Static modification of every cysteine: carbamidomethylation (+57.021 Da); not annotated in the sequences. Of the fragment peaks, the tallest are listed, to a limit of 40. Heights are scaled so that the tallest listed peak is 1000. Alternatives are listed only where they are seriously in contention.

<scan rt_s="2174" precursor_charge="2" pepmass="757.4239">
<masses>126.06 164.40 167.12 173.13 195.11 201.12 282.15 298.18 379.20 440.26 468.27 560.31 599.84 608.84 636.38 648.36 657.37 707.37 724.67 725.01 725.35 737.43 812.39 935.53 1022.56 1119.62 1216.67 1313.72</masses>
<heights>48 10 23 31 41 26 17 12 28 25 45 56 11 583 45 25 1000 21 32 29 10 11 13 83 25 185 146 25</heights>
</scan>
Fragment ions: 167.12 (int PP-CO); 173.13 (a2); 195.11 (int PP); 201.12 (b2); 282.15 (int PPS); 298.18 (b3); 379.20 (int PPPS); 440.26 (y4); 468.27 (y9^2); 560.31 (y11^2); 599.84 (y12-H2O^2); 608.84 (y12^2); 636.38 (y6); 648.36 (y13-H2O^2); 657.37 (y13^2); 737.43 (y7); 935.53 (y9); 1022.56 (y10); 1119.62 (y11); 1216.67 (y12); 1313.72 (y13)
Leading candidate: SLPPPSPTTPVPAPR
Match confidence: high
Modified residues: none
Elemental formula: C69H112N18O20
Calculated mass: 1512.8300 Da
Precursor mass error: +2.1 ppm
Matched intensity: 94%
Backbone bonds with an ion: 8 of 14
Protein: Docking protein 2 (DOK2, O60496)
Residues: 277-291
Organism: Homo sapiens
Measured neutral mass: 1512.833 Da
Order not fixed by the main ion series: S1-L2, P7-T8, P10-V11, P12-R15

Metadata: Species of origin: Homo sapiens. The fragments were produced by HCD.